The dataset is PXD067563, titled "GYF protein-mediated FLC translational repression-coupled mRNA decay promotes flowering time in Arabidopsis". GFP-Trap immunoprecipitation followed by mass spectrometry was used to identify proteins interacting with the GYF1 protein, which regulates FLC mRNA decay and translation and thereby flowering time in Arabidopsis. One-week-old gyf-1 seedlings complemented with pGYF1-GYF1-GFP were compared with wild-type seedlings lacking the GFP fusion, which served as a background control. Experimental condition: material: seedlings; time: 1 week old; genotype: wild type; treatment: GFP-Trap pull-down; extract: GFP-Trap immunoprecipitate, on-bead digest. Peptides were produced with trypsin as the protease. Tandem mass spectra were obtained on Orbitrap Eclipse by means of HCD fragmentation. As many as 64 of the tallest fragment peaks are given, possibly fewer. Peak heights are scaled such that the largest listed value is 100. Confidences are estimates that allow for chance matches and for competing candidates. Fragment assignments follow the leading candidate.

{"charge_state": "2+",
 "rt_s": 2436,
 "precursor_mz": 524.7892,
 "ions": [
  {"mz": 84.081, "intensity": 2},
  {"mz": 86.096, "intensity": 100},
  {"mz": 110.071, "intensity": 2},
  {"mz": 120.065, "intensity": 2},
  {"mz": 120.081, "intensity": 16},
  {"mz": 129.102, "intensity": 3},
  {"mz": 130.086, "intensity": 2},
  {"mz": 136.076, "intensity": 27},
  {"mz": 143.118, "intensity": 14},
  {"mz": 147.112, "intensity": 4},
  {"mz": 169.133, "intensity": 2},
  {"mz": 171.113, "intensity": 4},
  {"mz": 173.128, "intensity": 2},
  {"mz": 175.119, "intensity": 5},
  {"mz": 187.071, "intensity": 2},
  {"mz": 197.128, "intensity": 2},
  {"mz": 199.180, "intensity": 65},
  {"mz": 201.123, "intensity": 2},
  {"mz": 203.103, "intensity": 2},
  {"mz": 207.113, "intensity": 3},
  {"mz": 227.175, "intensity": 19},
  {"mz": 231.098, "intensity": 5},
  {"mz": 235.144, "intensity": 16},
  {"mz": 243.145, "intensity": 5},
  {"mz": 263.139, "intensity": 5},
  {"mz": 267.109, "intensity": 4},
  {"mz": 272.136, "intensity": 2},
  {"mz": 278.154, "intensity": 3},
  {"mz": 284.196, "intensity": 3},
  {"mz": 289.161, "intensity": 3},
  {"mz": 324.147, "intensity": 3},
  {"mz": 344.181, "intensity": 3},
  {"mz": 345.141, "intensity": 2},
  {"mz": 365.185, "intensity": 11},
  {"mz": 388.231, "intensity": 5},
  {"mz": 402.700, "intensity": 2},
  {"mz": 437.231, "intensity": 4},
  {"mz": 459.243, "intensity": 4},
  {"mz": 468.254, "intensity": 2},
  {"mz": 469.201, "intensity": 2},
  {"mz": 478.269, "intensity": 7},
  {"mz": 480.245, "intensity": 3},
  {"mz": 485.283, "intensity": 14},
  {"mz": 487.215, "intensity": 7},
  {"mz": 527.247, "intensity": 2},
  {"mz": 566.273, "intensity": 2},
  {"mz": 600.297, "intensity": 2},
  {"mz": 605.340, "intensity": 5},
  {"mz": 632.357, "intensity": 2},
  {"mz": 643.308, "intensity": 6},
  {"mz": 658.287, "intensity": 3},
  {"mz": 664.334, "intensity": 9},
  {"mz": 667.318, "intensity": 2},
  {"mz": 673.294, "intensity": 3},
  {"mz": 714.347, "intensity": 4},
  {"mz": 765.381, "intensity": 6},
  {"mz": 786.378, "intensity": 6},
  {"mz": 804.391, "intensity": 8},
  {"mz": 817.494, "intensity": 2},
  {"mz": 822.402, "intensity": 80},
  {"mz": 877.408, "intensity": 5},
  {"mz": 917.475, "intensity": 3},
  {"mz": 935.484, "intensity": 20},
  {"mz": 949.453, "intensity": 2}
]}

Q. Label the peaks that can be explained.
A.
mz,ion
84.08,Imm-K-NH3
86.10,Imm-L/I
129.10,y1-H2O
130.09,y1-NH3
143.12,internal-LG-CO
147.11,y1
171.11,internal-LG
173.13,internal-LS-CO
187.07,internal-GE
199.18,a2
201.12,internal-LS
227.18,b2
278.15,y2
284.20,b3
345.14,internal-GTGE
365.19,y3
402.70,y8-H2O++
459.24,y9-H2O++
478.27,y4
664.33,y6
765.38,y7
804.39,y8-H2O
822.40,y8
917.48,y9-H2O
935.48,y9

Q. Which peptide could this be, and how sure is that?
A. ILGTGELSMK (prob. 99%)

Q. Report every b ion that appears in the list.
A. b2 and b3.

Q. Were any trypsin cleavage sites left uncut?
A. None were missed.

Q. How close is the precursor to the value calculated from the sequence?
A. Error in ppm: +0.4 (calculated m/z 524.7890).